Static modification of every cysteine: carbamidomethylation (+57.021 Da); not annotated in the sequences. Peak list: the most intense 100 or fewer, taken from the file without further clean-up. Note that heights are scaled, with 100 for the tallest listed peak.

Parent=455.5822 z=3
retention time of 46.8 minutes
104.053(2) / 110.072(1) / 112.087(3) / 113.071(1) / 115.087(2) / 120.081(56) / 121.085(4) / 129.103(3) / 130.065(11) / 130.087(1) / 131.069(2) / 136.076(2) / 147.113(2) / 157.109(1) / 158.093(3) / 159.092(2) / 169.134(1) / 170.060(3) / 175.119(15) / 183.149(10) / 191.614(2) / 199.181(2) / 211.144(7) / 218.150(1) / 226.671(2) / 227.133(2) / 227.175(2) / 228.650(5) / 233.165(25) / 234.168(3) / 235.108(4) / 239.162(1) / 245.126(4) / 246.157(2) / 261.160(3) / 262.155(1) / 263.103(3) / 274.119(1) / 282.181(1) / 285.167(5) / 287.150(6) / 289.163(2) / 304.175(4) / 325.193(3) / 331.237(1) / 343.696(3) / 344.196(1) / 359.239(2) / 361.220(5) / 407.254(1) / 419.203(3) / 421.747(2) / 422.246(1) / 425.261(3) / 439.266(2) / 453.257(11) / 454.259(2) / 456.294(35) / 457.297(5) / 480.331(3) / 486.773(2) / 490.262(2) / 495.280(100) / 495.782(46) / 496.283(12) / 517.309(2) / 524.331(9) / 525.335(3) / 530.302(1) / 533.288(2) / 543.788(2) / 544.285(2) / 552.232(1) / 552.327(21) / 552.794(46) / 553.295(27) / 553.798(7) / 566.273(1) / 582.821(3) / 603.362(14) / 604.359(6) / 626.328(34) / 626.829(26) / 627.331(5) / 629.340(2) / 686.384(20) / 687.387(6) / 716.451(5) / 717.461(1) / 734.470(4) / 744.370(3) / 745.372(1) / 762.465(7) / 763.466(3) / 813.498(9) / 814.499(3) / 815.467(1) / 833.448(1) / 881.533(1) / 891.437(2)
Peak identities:
175.119 y1 +R
361.220 y3 +VS
490.262 y4 +E
686.384 y6 +PV
343.696 y6^2
421.747 y7^2 +R
495.280 y8^2 +F
552.794 y9^2 +D
626.328 y10^2 +F
261.160 b2 +LF
157.109 y1-H2O
158.093 y1-NH3
245.126 y2-NH3
543.788 b9-NH3^2
233.165 a2
235.108 int FD-CO
263.103 int FD
304.175 int FR
419.203 int DFR
566.273 int FDFR
112.087 immonium R-NH3
120.081 immonium F
121.085 immonium F M+1
234.168 a2 M+1
344.196 y6^2 M+1
422.246 y7^2 M+1
495.782 y8^2 M+1
496.283 y8^2 M+2
544.285 b9-NH3^2 M+1
553.295 y9^2 M+1
553.798 y9^2 M+2
626.829 y10^2 M+1
627.331 y10^2 M+2
687.387 y6 M+1
First choice: LFDFRPVEVSR
Chance of being right: 99%
Calculated monoisotopic mass: 1363.7248 Da
Intensity explained: 65%
Cleavages seen: 8 of 10
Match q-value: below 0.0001

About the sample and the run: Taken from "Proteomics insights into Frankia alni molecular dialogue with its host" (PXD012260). The biological material was derived from Frankia alni ACN14a. Conditions of this sample: strain: ACN14a. The protease here was trypsin. Mass spectrometer: Q Exactive.